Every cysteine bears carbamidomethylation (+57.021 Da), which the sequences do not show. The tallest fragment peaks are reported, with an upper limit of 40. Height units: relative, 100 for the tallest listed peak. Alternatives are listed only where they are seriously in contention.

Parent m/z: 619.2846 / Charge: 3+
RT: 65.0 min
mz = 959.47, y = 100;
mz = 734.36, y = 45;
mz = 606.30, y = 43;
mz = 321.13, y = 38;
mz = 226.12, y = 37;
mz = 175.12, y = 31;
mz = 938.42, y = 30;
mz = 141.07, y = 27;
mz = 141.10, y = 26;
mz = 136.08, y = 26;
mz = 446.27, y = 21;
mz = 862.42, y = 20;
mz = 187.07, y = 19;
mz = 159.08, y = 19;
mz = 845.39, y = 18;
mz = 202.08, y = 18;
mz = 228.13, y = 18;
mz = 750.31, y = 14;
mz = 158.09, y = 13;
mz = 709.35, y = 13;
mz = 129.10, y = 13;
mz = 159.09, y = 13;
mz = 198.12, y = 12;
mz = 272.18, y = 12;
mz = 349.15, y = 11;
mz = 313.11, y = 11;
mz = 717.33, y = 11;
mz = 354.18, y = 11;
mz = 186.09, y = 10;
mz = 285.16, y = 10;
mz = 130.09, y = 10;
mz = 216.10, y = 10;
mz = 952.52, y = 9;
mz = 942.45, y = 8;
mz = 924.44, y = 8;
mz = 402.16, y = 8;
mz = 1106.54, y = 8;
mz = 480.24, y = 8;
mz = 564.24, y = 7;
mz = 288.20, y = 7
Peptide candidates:
* ADSGASNFFPQQCSALR: firm, 99%
Mods: only the fixed ones | Theoretical neutral mass: 1854.8319 Da | Precursor mass error: +0.0 ppm | Explained intensity: 65% | Bonds covered: 10 of 16 | Precursor neutral mass: 1854.832 Da
Fragment matches: 158.09 is y1-NH3; 159.08 is a2; 175.12 is y1; 187.07 is b2; 198.12 is internal-PQ-CO; 202.08 is internal-SN; 216.10 is internal-SGA; 226.12 is internal-PQ; 288.20 is y2; 313.11 is b4-H2O; 349.15 is internal-SNF; 354.18 is internal-PQQ; 402.16 is b5; 446.27 is y4; 480.24 is y8²⁺; 606.30 is y5; 717.33 is y6-NH3; 734.36 is y6; 750.31 is b8; 845.39 is y7-NH3; 862.42 is y7; 942.45 is y8-NH3; 959.47 is y8; 1106.54 is y9

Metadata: The protease here was trypsin. MS used: Q Exactive.